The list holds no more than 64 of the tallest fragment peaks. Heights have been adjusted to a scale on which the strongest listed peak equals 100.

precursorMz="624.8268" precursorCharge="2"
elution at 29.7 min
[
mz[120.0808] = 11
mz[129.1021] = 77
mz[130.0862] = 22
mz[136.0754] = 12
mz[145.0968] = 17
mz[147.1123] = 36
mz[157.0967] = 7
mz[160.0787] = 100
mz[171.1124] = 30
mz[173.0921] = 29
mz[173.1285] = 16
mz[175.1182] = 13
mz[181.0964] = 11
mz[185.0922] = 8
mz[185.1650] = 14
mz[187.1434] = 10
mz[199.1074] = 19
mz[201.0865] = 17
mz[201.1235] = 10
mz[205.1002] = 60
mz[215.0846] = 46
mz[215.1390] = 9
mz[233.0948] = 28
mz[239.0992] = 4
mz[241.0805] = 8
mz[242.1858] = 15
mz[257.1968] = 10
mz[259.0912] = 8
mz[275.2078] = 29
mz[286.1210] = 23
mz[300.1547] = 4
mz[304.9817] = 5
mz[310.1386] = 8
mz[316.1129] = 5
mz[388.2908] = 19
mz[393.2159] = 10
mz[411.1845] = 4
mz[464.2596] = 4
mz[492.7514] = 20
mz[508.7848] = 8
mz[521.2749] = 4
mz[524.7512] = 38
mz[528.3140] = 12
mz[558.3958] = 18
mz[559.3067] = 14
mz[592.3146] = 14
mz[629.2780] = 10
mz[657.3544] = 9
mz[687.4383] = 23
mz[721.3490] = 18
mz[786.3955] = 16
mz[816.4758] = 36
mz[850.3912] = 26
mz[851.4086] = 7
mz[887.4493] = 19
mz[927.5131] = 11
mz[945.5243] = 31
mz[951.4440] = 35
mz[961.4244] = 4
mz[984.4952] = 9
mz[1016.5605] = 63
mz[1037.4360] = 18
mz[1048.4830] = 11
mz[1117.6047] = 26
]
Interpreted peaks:
147.1123 → y1
275.2078 → y2
388.2908 → y3
558.3958 → y5
687.4383 → y6
816.4758 → y7
945.5243 → y8
1016.5605 → y9
508.7848 → y9^2+
1117.6047 → y10
559.3067 → y10^2+
233.0948 → b2
129.1021 → y1-18
130.0862 → y1-17
257.1968 → y2-18
927.5131 → y8-18
464.2596 → y8-18^2+
215.0846 → b2-18
286.1210 → b3-18
205.1002 → a2
300.1547 → int(EGL)
316.1129 → int(EEG)
Peptide call: MTAEEEGLLKK, 99%
Precursor error: -3.3 ppm | Explained intensity: 47% | Backbone bonds with an ion: 9 of 10 | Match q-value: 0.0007 | From protein: L-lactate dehydrogenase C chain (Ldhc, P00342) | Position in protein: 308-318 | Precursor neutral mass: 1247.639 Da

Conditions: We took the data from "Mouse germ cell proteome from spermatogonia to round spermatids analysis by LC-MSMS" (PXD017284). This one is from Mus musculus. Experimental condition: material: male germ cells; time: round spermatids; fraction: fraction 1. The peptides result from digestion with trypsin. MS/MS on Q Exactive HF, fragmentation by HCD.